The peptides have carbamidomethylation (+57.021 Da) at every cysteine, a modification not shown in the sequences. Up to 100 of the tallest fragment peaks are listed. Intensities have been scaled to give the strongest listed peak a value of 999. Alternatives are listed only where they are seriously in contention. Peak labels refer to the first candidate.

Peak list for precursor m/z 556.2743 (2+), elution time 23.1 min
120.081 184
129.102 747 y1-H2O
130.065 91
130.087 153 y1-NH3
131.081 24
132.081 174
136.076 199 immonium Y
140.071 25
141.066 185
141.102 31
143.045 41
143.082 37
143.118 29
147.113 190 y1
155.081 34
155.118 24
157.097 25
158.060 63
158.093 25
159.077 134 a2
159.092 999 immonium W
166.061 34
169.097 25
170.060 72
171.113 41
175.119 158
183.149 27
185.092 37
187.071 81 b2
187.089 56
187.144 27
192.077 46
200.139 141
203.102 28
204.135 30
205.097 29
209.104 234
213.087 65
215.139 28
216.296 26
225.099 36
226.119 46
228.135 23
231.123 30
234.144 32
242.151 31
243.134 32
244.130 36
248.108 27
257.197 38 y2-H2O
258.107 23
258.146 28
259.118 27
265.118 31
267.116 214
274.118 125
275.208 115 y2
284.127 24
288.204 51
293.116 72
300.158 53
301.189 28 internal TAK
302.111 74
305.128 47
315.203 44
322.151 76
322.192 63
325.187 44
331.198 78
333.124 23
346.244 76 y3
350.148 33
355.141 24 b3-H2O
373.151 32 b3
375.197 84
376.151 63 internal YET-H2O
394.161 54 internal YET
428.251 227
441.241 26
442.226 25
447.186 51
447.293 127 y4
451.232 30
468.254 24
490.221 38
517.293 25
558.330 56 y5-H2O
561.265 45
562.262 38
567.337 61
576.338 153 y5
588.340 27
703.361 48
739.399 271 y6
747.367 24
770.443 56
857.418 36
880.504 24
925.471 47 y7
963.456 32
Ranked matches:
  ADWYETAKK (prob. 99%)
Theoretical neutral mass: 1110.5346 Da; Precursor error: -0.5 ppm; Share of listed intensity explained: 45%; Backbone bonds with an ion: 7 of 8; Taxon: Proteus mirabilis; Observed mass: 1110.534 Da; Order not shown by the fragments: A1-D2

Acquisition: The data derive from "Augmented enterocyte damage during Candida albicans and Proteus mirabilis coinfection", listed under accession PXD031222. The study covers Candida albicans and Proteus mirabilis HI4320. The sample: strain: HI4320; medium: KBM cell culture medium; treatment: none (unconditioned medium); time: 5 h. The proteins had been digested by trypsin. Analysis was carried out on Q Exactive HF.